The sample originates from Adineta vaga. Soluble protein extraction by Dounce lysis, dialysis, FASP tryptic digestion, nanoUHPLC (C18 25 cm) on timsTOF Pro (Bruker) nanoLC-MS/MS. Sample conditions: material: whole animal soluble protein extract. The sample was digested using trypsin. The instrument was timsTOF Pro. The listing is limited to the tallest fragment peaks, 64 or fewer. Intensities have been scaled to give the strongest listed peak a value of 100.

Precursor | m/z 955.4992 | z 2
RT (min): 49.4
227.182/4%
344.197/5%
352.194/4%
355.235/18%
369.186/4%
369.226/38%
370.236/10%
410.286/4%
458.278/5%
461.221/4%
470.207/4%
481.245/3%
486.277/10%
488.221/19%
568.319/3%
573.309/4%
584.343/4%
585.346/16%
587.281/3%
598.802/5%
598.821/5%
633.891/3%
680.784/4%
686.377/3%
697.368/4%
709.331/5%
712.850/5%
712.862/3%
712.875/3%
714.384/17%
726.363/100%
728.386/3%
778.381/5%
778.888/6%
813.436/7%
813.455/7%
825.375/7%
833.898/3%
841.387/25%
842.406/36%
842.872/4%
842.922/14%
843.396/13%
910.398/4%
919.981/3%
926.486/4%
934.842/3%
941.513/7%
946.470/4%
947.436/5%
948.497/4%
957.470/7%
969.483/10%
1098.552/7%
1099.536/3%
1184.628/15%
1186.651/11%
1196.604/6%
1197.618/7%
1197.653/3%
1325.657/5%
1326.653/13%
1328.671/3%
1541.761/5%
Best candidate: IIQMVEVQKDPMEPPR
Assignment confidence: high
Modified residues: none; Monoisotopic mass: 1908.9801 Da; Precursor error: +1.9 ppm; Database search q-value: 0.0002; Observed mass: 1908.984 Da
Annotated peaks: y3-NH3 (352.194), b3 (355.235), y3 (369.226), a4 (458.278), y4-NH3 (481.245), b4 (486.277), int. QMVE (488.221), b5-NH3 (568.319), b5 (585.346), y10++ (598.802), b6-NH3 (697.368), y6-NH3 (709.331), y12++ (712.862), b6 (714.384), y6 (726.363), y13++ (778.381), y13++ M+1 (778.888), b7 (813.455), y14-NH3++ (833.898), y7 (841.387), y14++ (842.406), b8 (941.513), y8 (969.483), b10 (1184.628), y10 (1196.604), y11 (1325.657), b13 (1541.761)